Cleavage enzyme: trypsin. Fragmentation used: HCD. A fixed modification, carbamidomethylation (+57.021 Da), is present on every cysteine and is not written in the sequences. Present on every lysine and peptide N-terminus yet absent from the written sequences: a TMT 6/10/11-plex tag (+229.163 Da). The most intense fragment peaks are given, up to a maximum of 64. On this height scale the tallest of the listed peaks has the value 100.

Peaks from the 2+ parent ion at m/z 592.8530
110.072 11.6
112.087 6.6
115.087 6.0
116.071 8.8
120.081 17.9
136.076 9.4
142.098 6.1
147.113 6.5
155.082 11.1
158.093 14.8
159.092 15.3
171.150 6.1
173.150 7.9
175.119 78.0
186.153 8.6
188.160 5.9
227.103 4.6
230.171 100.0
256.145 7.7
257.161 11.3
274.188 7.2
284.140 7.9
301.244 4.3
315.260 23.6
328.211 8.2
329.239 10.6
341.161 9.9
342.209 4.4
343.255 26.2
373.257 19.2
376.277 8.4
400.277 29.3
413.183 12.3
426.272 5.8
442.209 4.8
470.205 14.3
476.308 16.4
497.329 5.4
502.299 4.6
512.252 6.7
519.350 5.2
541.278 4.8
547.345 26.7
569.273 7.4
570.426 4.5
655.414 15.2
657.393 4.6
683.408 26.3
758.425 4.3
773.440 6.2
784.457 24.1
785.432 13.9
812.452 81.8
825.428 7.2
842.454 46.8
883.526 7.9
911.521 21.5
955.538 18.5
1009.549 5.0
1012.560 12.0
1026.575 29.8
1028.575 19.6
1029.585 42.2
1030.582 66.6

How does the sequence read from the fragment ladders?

The neutral mass of the precursor (m/z 592.8530, 2+) is 1183.691 Da.

y series, C-terminal residue first, counted from water plus a proton (19.018):
y1 175.119: +156.101 = R
y2 274.188: +99.069 = V
y3 373.257: +99.069 = V
y4 502.299: +129.042 = E
y6 785.432: +283.133 = possibly P + W
y7 842.454: +57.022 = G
From: last y ion; to: whole peptide (MH+); difference: 342.24 = L/I with the terminal +229.16

The b ions, taken from the N-terminus, build up from a proton (1.007):
b1 343.255: +342.248 = L/I with the terminal +229.16
b2 400.277: +57.022 = G
b3 497.329: +97.052 = P
b4 683.408: +186.079 = W
b5 812.452: +129.044 = E
b6 911.521: +99.069 = V
How far from the last b ion to MH+ minus water? 255.17 = possibly R + V

Match: LGPWEVVR, calculated mass 1183.692 Da. The steps do not tell L from I, so the letters chosen there are not shown by the ladders.

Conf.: 0.99
Fragment ions:
ion	m/z
y1	175.119
y2	274.188
y3	373.257
y4	502.299
y6	785.432
y7	842.454
b1	343.255
b2	400.277
b3	497.329
b4	683.408
b5	812.452
b6	911.521
y1-17	158.093
y2-17	257.161
y7-17	825.428
a1	315.260
a4	655.414
a5	784.457
a6	883.526
GP internal	155.082
PW-28 internal	256.145
PW internal	284.140
GPW internal	341.161
PWE internal	413.183
GPWE internal	470.205
PWEV internal	512.252
immonium R-17	112.087
immonium W	159.092
tag ion	230.171